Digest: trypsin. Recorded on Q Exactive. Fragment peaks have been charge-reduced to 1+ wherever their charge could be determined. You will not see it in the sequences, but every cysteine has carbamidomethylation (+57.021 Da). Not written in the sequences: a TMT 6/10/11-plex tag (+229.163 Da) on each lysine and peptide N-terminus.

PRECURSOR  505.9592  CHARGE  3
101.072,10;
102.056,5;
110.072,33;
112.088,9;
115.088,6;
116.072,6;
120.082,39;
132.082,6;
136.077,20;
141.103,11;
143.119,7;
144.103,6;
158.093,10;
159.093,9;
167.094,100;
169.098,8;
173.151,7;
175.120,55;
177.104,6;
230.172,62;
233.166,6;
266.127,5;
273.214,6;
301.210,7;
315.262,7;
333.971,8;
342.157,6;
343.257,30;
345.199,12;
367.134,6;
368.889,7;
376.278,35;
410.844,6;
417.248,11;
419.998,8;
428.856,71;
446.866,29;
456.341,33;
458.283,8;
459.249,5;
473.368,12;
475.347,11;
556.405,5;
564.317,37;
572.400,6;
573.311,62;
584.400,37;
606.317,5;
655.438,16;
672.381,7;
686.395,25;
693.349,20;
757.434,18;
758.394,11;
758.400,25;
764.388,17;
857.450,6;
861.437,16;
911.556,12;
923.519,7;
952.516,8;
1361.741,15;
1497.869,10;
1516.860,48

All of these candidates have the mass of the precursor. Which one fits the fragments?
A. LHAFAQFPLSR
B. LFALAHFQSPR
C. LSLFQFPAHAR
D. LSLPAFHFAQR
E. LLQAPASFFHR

The answer is E.

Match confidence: 0.99
Matched peaks:
101.07,Q immonium
110.07,H immonium
112.09,R-NH3 immonium
120.08,F immonium
158.09,y1-NH3
175.12,y1
230.17,tag ion
315.26,a1
343.26,b1
456.34,b2
459.25,y3
556.41,a3
584.40,b3
606.32,y4
655.44,b4
693.35,y5
764.39,y6
861.44,y7